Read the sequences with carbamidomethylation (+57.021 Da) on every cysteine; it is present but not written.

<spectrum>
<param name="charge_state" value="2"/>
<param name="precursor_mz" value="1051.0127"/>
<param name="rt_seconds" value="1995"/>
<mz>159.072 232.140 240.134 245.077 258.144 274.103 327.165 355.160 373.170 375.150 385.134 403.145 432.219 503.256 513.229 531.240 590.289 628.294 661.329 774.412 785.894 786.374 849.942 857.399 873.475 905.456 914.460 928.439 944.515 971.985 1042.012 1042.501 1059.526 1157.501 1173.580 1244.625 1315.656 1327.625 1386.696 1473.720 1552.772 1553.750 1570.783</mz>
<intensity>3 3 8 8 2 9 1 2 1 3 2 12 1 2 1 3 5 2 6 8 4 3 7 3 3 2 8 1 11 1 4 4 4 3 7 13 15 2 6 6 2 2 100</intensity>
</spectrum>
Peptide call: SADEKPSAAANDAVLASAAEGR - high
Chemical formula: C85H141N27O35
Error: +1.2 ppm
Matched intensity: 97%
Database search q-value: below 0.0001
Protein: RRM domain-containing protein (SMACR_04785, A0A8S9A4D6)
Protein positions: 33-54
Organism: Sordaria macrospora
Precursor neutral mass: 2100.011 Da
Residues whose order the peaks leave open: S1-A2, N11-D12, A19-E20, G21-R22
Explained peaks: 232.140 is y2+, 432.219 is y4+, 503.256 is y5+, 590.289 is y6+, 661.329 is y7+, 774.412 is y8+, 873.475 is y9+, 944.515 is y10+, 1173.580 is y12+, 1244.625 is y13+, 1315.656 is y14+, 1386.696 is y15+, 1473.720 is y16+, 1570.783 is y17+, 785.894 is y17++, 849.942 is y18++, 914.460 is y19++, 971.985 is y20++, 274.103 is b3+, 403.145 is b4+, 531.240 is b5+, 628.294 is b6+, 857.399 is b9+, 928.439 is b10+, 1157.501 is b12+, 1327.625 is b14+, 1552.772 is y17-H2O+, 1553.750 is y17-NH3+, 905.456 is y19-H2O++, 385.134 is b4-H2O+, 513.229 is b5-H2O+, 375.150 is a4+, 1042.012 is p-H2O++, 1042.501 is p-NH3++, 240.134 is int. EK-H2O, 245.077 is int. DE, 258.144 is int. EK, 327.165 is int. PSAA, 355.160 is int. DEK-H2O, 373.170 is int. DEK

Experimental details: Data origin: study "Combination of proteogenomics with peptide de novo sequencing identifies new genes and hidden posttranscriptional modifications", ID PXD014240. Biological source: Sordaria macrospora. The sample: strain: R19027 (wild type); genotype: wild type; genome: PRJNA391581; material: mycelium; time: 7 days; medium: BMM liquid medium; method: trypsin digestion, pH 8. The digestion used trypsin.